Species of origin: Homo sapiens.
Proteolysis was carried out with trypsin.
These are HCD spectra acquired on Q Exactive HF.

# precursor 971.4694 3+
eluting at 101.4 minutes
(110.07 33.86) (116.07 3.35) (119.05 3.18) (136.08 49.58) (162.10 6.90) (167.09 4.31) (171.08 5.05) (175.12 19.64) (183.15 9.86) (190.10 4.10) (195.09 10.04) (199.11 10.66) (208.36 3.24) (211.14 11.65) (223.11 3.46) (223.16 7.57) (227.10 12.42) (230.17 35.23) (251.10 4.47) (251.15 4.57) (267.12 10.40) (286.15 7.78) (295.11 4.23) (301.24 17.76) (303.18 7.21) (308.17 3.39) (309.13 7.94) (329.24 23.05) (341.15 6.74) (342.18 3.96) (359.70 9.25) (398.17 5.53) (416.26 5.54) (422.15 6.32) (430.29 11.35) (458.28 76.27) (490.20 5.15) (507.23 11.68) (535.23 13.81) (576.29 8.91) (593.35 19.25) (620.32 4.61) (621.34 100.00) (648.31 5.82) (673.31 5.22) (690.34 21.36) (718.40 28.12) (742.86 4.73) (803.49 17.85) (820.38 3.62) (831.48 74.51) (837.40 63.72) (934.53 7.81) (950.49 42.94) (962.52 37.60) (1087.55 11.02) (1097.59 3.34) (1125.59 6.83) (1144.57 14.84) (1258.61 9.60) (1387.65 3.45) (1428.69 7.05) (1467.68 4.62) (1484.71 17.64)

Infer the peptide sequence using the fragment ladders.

Precursor m/z = 971.4694, charge = 3+, neutral mass = 2911.386 Da.

For the y series, read from the C-terminus and start from water plus a proton (19.018):
y1 175.12: +156.10 = R
y2 303.18: +128.06 = Q
y3 416.26: +113.08 = L/I
y4 576.29: +160.03 = C(+57.02)
y5 690.34: +114.05 = N
y6 837.40: +147.06 = F
y7 950.49: +113.09 = L/I
y8 1087.55: +137.06 = H
y9 1144.57: +57.02 = G
y10 1258.61: +114.04 = N
y11 1387.65: +129.04 = E
y12 1484.71: +97.06 = P
Beyond the last y ion, up to the whole peptide (MH+): 1427.68 = a gap of unknown composition

The b series goes from the N-terminus, and its starting value is a proton (1.007):
b1 329.24: +328.23 = V with the terminal +229.16
b2 458.28: +129.04 = E
b3 621.34: +163.06 = Y
b4 718.40: +97.06 = P
b5 831.48: +113.08 = L/I
b6 962.52: +131.04 = M
b7 1125.59: +163.07 = Y
b ion 1428.69: +303.10 = a gap of unknown composition

That gives [+229.1629]-VEYPLMY<gap 303.10>PENGHLFNC[+57.0215]LQR; these steps do not settle the rest. Mass does not tell L from I, so L stands for either.

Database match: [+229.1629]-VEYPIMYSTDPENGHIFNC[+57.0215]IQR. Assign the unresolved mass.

303.10: STD, 303.107 by calculation
Calculated mass 2911.384 Da; observed 2911.386 Da.

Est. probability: 99%
Interpreted peaks:
110.07	imm(H)
136.08	imm(Y)
167.09	int GH-CO
175.12	y1
183.15	int PI-CO
195.09	int GH
199.11	int PE-CO
211.14	int PI
223.11	int YS-CO
223.16	int HI-CO
227.10	int PE
230.17	tag ion
251.10	int YS
251.15	int HI
267.12	int MY-CO
286.15	y2-NH3
295.11	int MY
301.24	a1
303.18	y2
308.17	int GHI
309.13	int NGH
329.24	b1
341.15	int PEN
342.18	int PIM
398.17	int PENG
416.26	y3
422.15	int FNC[+57.0215]
430.29	a2
458.28	b2
535.23	int PENGH
576.29	y4
593.35	a3
621.34	b3
648.31	int PENGHI
673.31	y5-NH3
690.34	y5
718.40	b4
742.86	y12++
803.49	a5
820.38	y6-NH3
831.48	b5
837.40	y6
934.53	a6
950.49	y7
962.52	b6
1087.55	y8
1097.59	a7
1125.59	b7
1144.57	y9
1258.61	y10
1387.65	y11
1428.69	b10
1467.68	y12-NH3
1484.71	y12